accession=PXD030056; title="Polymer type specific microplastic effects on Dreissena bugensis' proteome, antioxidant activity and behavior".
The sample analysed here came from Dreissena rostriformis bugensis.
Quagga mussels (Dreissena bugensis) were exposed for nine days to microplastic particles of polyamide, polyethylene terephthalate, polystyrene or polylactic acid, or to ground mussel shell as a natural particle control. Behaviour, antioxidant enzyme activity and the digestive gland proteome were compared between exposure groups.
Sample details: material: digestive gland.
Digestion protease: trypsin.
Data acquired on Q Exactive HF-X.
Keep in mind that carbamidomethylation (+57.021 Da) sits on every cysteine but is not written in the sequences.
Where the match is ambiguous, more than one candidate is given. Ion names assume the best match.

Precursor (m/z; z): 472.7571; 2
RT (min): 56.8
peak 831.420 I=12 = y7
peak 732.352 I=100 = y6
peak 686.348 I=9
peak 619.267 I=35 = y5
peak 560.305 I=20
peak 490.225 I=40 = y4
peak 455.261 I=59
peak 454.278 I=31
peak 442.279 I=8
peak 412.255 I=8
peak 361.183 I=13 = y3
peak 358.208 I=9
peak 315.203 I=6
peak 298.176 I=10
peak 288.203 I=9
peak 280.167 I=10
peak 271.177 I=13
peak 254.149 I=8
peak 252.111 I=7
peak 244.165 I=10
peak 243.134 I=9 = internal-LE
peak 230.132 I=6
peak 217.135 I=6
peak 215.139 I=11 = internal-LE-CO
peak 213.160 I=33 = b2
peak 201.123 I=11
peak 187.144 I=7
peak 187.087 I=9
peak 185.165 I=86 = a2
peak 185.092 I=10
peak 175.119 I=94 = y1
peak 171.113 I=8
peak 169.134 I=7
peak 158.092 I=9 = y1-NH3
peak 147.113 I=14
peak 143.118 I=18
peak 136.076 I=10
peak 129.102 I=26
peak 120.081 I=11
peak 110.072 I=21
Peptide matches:
1) LVLEEADR (99%)
Modified residues: none
Monoisotopic mass: 943.4975 Da
Error: +2.3 ppm
Explained intensity: 54%
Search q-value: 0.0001
Protein: T-complex protein 1 subunit delta (DPMN_101754, A0A9D4LKH8)
Measured neutral mass: 943.500 Da